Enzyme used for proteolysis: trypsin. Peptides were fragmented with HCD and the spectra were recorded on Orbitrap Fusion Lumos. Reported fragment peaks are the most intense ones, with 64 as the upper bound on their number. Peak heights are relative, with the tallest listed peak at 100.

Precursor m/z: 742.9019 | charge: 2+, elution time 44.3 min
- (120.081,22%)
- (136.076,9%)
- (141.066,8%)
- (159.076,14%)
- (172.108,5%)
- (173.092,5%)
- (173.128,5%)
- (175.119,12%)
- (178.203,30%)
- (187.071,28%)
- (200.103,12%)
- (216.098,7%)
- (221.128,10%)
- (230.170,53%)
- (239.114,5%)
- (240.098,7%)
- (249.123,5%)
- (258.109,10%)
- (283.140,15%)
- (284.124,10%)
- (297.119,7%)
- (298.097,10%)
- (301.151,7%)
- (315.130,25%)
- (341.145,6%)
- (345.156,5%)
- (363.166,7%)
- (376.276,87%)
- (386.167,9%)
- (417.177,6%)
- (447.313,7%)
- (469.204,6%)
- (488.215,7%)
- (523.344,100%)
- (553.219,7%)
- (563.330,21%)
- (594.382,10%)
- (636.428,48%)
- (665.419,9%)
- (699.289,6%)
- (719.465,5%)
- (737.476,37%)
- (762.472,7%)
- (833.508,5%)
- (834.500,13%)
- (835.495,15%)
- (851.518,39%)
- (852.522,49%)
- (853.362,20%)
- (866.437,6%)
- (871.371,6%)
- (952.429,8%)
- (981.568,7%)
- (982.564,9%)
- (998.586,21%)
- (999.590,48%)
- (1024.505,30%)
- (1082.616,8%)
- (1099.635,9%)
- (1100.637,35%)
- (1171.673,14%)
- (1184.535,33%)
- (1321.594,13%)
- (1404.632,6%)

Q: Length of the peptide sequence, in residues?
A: 11 residues.

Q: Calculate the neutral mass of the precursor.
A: Mass (neutral) 1483.789 Da, computed as (m/z − 1.00728) × 2.

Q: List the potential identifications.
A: GEQATFNTLFK(+229.16)
Confidence in the match: 0.99

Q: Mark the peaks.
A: 376.276: y1+ | 523.344: y2+ | 636.428: y3+ | 737.476: y4+ | 851.518: y5+ | 998.586: y6+ | 1099.635: y7+ | 187.071: b2+ | 315.130: b3+ | 386.167: b4+ | 719.465: y4-H2O+ | 833.508: y5-H2O+ | 834.500: y5-NH3+ | 981.568: y6-NH3+ | 1082.616: y7-NH3+ | 297.119: b3-H2O+ | 469.204: b5-H2O+ | 159.076: a2+ | 172.108: QA-CO internal | 173.092: AT internal | 200.103: QA internal | 216.098: NT internal | 221.128: TF-CO internal | 240.098: EQ-H2O internal | 249.123: TF internal | 258.109: EQ internal | 283.140: QAT-H2O internal | 301.151: QAT internal | 345.156: TFN-H2O internal | 363.166: TFN internal | 120.081: imm(F) | 230.170: tag ion

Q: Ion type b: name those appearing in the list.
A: b2, b3 and b4.

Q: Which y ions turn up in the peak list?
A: y1, y2, y3, y4, y5, y6 and y7.